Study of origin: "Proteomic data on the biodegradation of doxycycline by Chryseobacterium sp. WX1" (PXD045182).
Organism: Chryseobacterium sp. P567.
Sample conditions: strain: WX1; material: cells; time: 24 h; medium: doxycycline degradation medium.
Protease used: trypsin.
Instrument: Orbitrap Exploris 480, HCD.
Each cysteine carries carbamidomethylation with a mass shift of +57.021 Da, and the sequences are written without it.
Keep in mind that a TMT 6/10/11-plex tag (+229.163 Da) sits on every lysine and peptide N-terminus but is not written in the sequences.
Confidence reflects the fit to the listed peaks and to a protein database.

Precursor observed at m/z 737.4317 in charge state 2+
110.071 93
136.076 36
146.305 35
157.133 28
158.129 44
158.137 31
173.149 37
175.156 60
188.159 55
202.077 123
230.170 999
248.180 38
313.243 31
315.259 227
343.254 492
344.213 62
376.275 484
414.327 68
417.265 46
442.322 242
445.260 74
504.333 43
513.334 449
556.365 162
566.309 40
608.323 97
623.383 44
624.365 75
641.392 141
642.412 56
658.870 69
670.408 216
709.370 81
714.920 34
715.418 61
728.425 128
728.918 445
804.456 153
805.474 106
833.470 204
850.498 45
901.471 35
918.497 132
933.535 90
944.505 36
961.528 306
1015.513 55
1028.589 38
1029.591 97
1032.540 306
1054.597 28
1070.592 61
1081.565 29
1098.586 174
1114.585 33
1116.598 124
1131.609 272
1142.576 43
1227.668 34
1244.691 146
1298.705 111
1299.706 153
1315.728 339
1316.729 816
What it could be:
  LVNNYQHK (prob. 99%)
Formula: C61[13C]8H110N16[15N]2O17; Theoretical neutral mass: 1472.8505 Da; Precursor error: -1.1 ppm; Order taken from the database: none
Peak identities: {"110.071": "imm. H", "136.076": "imm. Y", "230.170": "intact tag", "315.259": "a1+", "343.254": "b1+", "376.275": "y1+", "414.327": "a2+", "442.322": "b2+", "513.334": "y2+", "556.365": "b3+", "566.309": "y7++", "623.383": "y3-H2O+", "624.365": "y3-NH3+", "641.392": "y3+", "642.412": "a4+", "670.408": "b4+", "728.425": "p-H2O++", "728.918": "p-NH3++", "804.456": "y4+", "805.474": "a5+", "833.470": "b5+", "901.471": "y5-NH3+", "918.497": "y5+", "933.535": "a6+", "944.505": "b6-NH3+", "961.528": "b6+", "1015.513": "y6-NH3+", "1032.540": "y6+", "1070.592": "a7+", "1081.565": "b7-NH3+", "1098.586": "b7+", "1114.585": "y7-NH3+", "1131.609": "y7+"}